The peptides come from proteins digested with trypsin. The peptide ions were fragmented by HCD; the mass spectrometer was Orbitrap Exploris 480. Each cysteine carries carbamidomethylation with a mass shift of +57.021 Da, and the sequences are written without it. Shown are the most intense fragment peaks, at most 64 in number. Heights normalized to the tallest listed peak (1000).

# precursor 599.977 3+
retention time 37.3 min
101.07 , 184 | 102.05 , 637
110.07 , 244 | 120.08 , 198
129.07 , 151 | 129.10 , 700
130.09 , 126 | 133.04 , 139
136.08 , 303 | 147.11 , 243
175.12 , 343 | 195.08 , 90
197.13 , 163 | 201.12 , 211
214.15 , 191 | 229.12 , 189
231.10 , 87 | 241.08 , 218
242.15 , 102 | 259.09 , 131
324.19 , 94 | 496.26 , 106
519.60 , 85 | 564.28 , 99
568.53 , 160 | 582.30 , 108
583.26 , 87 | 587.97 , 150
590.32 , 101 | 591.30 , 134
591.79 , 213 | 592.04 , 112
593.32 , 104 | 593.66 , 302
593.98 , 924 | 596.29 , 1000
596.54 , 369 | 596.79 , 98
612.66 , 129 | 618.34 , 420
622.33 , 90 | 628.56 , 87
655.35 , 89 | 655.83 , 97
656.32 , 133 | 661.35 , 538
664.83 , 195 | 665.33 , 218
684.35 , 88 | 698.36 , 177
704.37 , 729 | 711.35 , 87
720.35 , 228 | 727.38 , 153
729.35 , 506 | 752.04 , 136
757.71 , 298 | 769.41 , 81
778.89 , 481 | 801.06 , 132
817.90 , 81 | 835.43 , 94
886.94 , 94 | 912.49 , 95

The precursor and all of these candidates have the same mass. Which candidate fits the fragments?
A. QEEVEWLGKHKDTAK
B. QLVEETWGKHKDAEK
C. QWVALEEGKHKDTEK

QLVEETWGKHKDAEK (B).

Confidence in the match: 99%
Marked peaks: b10-17^2 (596.29), prec-18^3 (593.98), y1-18 (129.10), E immonium (102.05), y12^2 (729.35), y13^2 (778.89), H immonium (110.07), y1 (147.11), y12-18^2 (720.35), y11^2 iso1 (665.33), y10-17^2 (591.79), y11^2 (664.83), a2 (214.15), a1 (101.07), y6 (727.38), y10-18^2 (591.30), y11-17^2 (656.32), y1-17 (130.09), b2 (242.15), y5 (590.32), y11-18^2 (655.83), y8 (912.49), b3-17 (324.19), y14^2 (835.43), b14-17^2 (817.90)